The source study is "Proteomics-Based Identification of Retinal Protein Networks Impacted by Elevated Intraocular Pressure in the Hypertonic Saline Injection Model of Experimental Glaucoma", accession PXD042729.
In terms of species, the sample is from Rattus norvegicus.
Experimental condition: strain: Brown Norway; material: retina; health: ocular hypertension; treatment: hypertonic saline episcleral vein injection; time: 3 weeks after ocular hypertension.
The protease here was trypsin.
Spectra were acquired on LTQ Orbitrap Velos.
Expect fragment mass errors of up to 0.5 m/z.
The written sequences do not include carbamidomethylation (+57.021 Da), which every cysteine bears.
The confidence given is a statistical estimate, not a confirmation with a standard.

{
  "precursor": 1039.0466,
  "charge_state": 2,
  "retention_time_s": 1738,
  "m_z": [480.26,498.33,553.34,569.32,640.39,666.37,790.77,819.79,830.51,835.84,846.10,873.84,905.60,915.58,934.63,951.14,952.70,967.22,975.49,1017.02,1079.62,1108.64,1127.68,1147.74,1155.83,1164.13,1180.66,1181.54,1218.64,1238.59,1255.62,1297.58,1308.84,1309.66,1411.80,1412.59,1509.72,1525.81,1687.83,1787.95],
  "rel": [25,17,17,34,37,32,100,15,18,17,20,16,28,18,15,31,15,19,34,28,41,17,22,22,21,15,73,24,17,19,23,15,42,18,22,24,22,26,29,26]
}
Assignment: (pyro)-QGVTEAAEKTKEGVLYVGSK (confidence 0.99)
Chemical formula: C91H149N23O32
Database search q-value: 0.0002
Measured neutral mass: 2076.079 Da
Residues the ladder does not order: Q1-V3, T4-E5, K11-E12, G13-V14, V17-K20
Fragment matches:
b5-H2O+: 480.26
b5+: 498.33
y5+: 553.34
b6+: 569.32
b7+: 640.39
y6+: 666.37
y15++: 790.77
y16-H2O++: 846.10
y17++: 905.60
y10+: 1079.62
b11-H2O+: 1108.64
y11+: 1180.66
y11+ isotope: 1181.54
b12-NH3+: 1238.59
b12+: 1255.62
y12+: 1308.84
y12+ isotope: 1309.66
b14+: 1411.80
b16+: 1687.83